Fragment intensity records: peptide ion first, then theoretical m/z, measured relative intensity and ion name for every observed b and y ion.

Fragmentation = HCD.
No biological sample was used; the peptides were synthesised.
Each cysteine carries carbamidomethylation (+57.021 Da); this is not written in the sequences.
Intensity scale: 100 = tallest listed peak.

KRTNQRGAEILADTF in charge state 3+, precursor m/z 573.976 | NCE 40
166.086(65%) [y1] 267.134(20%) [y2] 285.203(3%) [b2] 392.730(4%) [b6^2+] 421.241(2%) [b7^2+] 456.760(4%) [b8^2+] 521.281(100%) [b9^2+] 577.823(39%) [b10^2+] 628.353(2%) [b5] 634.365(29%) [b11^2+]
669.884(14%) [b12^2+] 727.397(65%) [b13^2+] 777.921(2%) [b14^2+]

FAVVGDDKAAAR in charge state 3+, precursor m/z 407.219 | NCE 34
175.119(38%) [y1] 219.113(72%) [b2] 246.156(13%) [y2] 258.666(23%) [y5^2+] 316.180(49%) [y6^2+] 317.193(36%) [y3] 373.693(17%) [y7^2+] 388.230(83%) [y4] 402.204(100%) [y8^2+] 451.738(85%) [y9^2+]
501.272(15%) [y10^2+] 516.325(34%) [y5] 536.791(8%) [y11^2+] 631.352(23%) [y6] 746.379(13%) [y7] 803.401(94%) [y8] 902.469(32%) [y9]

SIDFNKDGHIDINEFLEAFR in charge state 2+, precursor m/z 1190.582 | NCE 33
175.119(67%) [y1] 201.123(33%) [b2] 316.150(100%) [b3] 322.187(22%) [y2] 393.224(78%) [y3] 463.219(22%) [b4] 522.267(44%) [y4] 635.351(33%) [y5] 782.420(56%) [y6] 820.384(56%) [b7]
877.405(22%) [b8] 911.462(33%) [y7] 1014.464(44%) [b9] 1025.505(78%) [y8] 1127.548(33%) [b10] 1138.589(89%) [y9] 1253.616(100%) [y10] 1366.700(56%) [y11] 1560.781(44%) [y13] 1675.807(22%) [y14]